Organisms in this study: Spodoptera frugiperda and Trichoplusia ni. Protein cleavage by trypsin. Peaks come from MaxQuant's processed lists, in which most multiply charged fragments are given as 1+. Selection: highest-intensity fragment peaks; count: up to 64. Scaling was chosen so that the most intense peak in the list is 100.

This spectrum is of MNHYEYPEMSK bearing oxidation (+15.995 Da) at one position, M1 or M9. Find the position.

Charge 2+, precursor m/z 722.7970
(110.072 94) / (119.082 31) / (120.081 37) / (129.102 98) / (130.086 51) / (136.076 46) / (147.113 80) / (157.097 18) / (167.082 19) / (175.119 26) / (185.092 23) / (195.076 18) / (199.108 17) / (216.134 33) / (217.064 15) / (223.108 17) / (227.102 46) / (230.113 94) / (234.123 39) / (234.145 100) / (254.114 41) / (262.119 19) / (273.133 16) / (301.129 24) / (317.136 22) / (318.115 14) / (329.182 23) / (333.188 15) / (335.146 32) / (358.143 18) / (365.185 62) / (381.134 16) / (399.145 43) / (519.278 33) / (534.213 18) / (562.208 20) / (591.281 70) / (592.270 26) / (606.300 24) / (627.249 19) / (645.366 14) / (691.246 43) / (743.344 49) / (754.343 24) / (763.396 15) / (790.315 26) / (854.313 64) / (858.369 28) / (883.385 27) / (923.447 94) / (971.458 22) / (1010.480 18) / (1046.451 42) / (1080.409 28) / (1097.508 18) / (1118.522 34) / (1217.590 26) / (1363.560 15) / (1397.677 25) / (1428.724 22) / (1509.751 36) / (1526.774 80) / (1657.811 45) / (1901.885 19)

Localized to M1: M[+15.9949]NHYEYPEMSK. What is seen for y_3 at 365.185, y_5 at 591.281 and b_6 at 854.313 fits M1 and does not fit M9.

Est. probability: 0.99
Ion assignments: 110.072 [immonium H], 129.102 [y_1-H2O], 130.086 [y_1-NH3], 136.076 [immonium Y], 147.113 [y_1], 216.134 [y_2-H2O], 234.145 [y_2], 335.146 [b_3-CH4SO], 358.143 [internal-PEM], 365.185 [y_3], 381.134 [b_3-H2O], 399.145 [b_3], 534.213 [a_4], 562.208 [b_4], 591.281 [y_5], 627.249 [b_5-CH4SO], 691.246 [b_5], 754.343 [y_6], 790.315 [b_6-CH4SO], 854.313 [b_6], 883.385 [y_7], 1046.451 [y_8], 1080.409 [b_8]